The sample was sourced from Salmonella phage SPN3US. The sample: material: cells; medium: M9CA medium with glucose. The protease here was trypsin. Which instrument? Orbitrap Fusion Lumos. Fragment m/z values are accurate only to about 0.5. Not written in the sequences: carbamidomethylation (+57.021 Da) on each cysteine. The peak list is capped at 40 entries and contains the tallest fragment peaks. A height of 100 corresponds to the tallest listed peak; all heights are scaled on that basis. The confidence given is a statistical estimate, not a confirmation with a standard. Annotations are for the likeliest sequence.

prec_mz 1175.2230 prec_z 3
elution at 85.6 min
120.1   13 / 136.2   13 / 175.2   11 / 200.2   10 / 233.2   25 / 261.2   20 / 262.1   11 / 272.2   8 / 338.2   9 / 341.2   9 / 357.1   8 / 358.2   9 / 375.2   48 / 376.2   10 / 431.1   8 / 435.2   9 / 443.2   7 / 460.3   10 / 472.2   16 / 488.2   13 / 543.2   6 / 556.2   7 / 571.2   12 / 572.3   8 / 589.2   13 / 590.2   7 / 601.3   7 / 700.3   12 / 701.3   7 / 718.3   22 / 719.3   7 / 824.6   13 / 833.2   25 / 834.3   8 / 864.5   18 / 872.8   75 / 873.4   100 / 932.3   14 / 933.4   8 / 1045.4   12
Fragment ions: 120.1 immonium F; 136.2 immonium Y; 175.2 y1; 233.2 a2; 261.2 b2; 338.2 y2; 357.1 b3-H2O; 358.2 b3-NH3; 375.2 b3; 376.2 b3+i; 460.3 a4; 488.2 b4; 571.2 y4-H2O; 589.2 y4; 601.3 b5; 700.3 y5-H2O; 718.3 y5; 719.3 y5+i; 824.6 y13(2+); 833.2 y6; 834.3 y6+i; 872.8 y14(2+); 932.3 y7; 933.4 y7+i; 1045.4 y8
Rank 1: LFNLLENNQSQSNGGYPPYNVELVDENHYR
Conf.: 90%
Error: +0.9 ppm
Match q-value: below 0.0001
Order not shown by the fragments: L1-F2, E6-Y16, P18-E22, N27-H28